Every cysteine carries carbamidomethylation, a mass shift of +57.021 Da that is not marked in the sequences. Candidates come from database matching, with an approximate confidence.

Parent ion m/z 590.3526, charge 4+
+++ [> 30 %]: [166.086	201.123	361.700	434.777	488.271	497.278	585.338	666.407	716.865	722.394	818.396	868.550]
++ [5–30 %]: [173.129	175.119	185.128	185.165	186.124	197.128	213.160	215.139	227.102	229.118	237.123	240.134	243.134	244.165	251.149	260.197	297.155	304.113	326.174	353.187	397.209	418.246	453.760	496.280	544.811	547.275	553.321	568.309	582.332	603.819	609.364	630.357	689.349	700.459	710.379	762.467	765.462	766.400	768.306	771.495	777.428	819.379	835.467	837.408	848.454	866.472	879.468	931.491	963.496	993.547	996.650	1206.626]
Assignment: KGNTALHIASLAGQKPAVEVLLK
Conf.: very strong
Not ruled out: nothing close
Modified residues: none | Molecular formula: C106H184N30O30 | Theoretical neutral mass: 2357.3795 Da | Precursor error: +0.8 ppm | Bonds covered: 11 of 22 | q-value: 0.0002
Fragment matches: 186.124 (b2); 260.197 (y2); 353.187 (b7-NH3^2+); 361.700 (b7^2+); 397.209 (int. PAVE); 418.246 (b8^2+); 434.777 (y8^2+); 453.760 (b9^2+); 488.271 (b10-H2O^2+); 497.278 (b10^2+); 544.811 (b11-H2O^2+); 568.309 (b6-NH3); 585.338 (b6); 609.364 (int. PAVEVL); 700.459 (y6); 722.394 (b7); 762.467 (y15^2+); 771.495 (y7); 835.467 (b8); 868.550 (y8); 993.547 (b10); 996.650 (y9)

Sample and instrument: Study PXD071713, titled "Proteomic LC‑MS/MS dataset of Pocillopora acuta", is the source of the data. The sample originates from Pocillopora acuta. Sample conditions: material: whole larvae (pool of 10); time: stage 4 settler. Proteins were subjected to digestion with trypsin. The fragmentation method was HCD, and the measurements were made on Q Exactive HF.